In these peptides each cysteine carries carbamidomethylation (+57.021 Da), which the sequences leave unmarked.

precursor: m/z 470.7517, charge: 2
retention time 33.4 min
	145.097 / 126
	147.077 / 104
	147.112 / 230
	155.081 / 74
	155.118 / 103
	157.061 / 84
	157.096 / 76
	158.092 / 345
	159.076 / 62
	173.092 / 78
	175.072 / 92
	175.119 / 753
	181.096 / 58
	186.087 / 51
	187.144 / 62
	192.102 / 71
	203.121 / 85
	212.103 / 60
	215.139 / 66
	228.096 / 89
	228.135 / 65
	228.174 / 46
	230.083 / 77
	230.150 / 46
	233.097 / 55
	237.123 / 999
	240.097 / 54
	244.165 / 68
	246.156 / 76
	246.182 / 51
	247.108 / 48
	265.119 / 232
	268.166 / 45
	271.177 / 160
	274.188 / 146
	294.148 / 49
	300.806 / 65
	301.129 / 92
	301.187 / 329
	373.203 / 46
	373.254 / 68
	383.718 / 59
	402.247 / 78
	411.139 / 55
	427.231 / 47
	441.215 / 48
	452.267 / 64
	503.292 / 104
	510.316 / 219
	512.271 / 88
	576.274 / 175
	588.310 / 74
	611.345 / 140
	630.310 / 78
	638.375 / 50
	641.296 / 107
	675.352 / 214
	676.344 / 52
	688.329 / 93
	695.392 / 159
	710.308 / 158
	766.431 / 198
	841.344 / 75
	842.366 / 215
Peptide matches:
1) SSAGQHVVR [secure, 99%]
PTMs: none | Formula: C38H65N15O13 | Monoisotopic mass: 939.4886 Da | Explained intensity: 30% | Cleavages seen: 8 of 8 | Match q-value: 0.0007 | From protein: Heparan sulfate proteoglycan 2 (Hspg2, F1LTJ5) | Species: Rattus norvegicus | Observed mass: 939.489 Da | Specificity: one end was not made by the enzyme
Peak annotations:
y1: 175.119
y2: 274.188
y3: 373.254
y4: 510.316
y5: 638.375
y6: 695.392
y7: 766.431
y7^2+: 383.718
y8^2+: 427.231
b2: 175.072
y1-NH3: 158.092
b2-H2O: 157.061
b3-H2O: 228.096
a2: 147.077

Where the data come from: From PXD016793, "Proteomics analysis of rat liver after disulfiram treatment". Sample source (organism): Rattus norvegicus. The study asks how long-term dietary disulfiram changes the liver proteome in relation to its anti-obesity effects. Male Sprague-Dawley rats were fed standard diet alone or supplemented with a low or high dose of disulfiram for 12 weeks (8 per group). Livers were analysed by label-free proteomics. Recorded for this sample: strain: Sprague-Dawley; material: liver; treatment: none (standard diet alone); dose: 0 mg/kg body weight; medium: standard diet; time: 12 weeks. The protein sample was treated with trypsin for digestion. The spectra come from Q Exactive, and fragmentation was by HCD.